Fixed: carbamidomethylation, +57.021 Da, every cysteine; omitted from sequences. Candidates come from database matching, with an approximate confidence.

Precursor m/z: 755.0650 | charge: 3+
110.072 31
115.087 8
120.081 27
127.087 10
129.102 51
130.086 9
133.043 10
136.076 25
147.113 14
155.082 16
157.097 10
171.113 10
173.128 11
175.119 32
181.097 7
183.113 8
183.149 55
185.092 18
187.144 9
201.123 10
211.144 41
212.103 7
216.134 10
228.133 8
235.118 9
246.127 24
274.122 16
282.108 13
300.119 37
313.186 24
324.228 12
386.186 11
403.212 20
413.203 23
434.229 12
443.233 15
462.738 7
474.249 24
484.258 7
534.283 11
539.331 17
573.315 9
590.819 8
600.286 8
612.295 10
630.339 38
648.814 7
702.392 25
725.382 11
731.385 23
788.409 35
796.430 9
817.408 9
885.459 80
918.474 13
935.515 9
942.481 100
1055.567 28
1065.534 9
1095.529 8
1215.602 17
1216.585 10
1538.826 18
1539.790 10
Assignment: LPSDPSKPIICIGPGTGVAPMR (99%)
Modified residues: only the fixed ones | Precursor error: -5.9 ppm | Share of listed intensity explained: 74% | Bonds covered: 15 of 21 | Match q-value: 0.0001 | From protein: NADPH--cytochrome P450 reductase (cprA, Q7SEI4) | Location: 534-555 | Taxon: Neurospora crassa | Observed mass: 2262.173 Da | Order taken from the database: L1-P2, S3-D4, P5-K7, P8-I9, P20-M21
Fragment matches: y1 = 175.119; y3 = 403.212; y4 = 474.249; y5 = 573.315; y6 = 630.339; y7 = 731.385; y8 = 788.409; y9 = 885.459; y9²⁺ = 443.233; y10 = 942.481; y11 = 1055.567; y12 = 1215.602; y15 = 1538.826; b2 = 211.144; b4 = 413.203; b7 = 725.382; b9 = 935.515; y3-NH3 = 386.186; y9-H2O²⁺ = 434.229; y10-H2O²⁺ = 462.738; a2 = 183.149; int(GP-CO) = 127.087; int(GV-CO) = 129.102; int(GP) = 155.082; int(GV) = 157.097; int(IG) = 171.113; int(PS) = 185.092; int(GPG) = 212.103; int(SK) = 216.134; int(GVA) = 228.133; int(IC-CO) = 246.127; int(IC) = 274.122; int(PSD-H2O) = 282.108; int(PSD) = 300.119; int(PSK) = 313.186; int(PII) = 324.228; int(PIIC) = 484.258; int(PSDPSK) = 612.295; imm(C(cam)) = 133.043

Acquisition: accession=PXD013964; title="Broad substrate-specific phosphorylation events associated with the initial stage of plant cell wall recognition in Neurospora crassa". Material from Neurospora crassa was analysed. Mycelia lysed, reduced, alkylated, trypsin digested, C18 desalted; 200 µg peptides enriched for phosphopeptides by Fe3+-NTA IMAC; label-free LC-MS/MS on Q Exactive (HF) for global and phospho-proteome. The sample: strain: FGSC 2489; genotype: wild type; medium: Vogel's salts, pre-grown on 2% sucrose; treatment: glucomannodextrins; dose: 2 mM; time: 2 minute. The digestion used trypsin.